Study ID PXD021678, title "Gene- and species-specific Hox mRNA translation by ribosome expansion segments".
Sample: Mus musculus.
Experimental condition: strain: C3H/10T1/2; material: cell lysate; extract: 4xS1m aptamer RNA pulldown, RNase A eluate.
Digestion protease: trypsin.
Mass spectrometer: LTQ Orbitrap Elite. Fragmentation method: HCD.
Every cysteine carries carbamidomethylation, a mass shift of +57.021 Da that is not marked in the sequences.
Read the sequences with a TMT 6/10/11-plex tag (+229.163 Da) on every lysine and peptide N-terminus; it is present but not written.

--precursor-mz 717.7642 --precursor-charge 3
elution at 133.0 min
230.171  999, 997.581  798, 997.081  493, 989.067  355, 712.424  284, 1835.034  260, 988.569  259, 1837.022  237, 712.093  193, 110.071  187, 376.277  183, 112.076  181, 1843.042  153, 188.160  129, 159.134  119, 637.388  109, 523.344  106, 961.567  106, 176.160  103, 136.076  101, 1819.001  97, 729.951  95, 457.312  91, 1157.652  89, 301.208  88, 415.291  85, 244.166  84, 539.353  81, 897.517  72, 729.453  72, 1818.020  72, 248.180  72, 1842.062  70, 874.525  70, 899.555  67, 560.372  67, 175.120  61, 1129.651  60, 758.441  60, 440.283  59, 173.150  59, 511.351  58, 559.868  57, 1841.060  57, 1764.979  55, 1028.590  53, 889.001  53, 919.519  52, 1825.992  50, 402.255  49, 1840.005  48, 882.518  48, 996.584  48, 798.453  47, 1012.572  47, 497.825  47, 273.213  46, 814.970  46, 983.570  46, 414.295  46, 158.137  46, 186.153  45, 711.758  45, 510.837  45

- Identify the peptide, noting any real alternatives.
  ARVITEEEKNFK
Chance of being right: 0.99

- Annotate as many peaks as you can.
  376.277 y1; 523.344 y2; 637.388 y3; 497.825 y4(2+); 798.453 y9(2+); 301.208 b1; 457.312 b2; 899.555 b6; 1028.590 b7; 1157.652 b8; 814.970 b10(2+); 440.283 b2-NH3; 539.353 b3-NH3; 882.518 b6-NH3; 273.213 a1; 711.758 parent-H2O(3+); 712.093 parent-NH3(3+); 230.171 intact tag; 712.424 parent-NH3(3+) iso1

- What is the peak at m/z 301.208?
  The annotation at m/z 301.208 is b1, which stands for the first residue (A), charge 1+.

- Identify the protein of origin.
  Large ribosomal subunit protein eL13 (Rpl13, P47963), residues 166 to 177.

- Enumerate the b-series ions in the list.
  b1, b2, b6, b7, b8 and b10.

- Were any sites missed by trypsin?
  Missed cleavage count: 2; located after R2 and K9.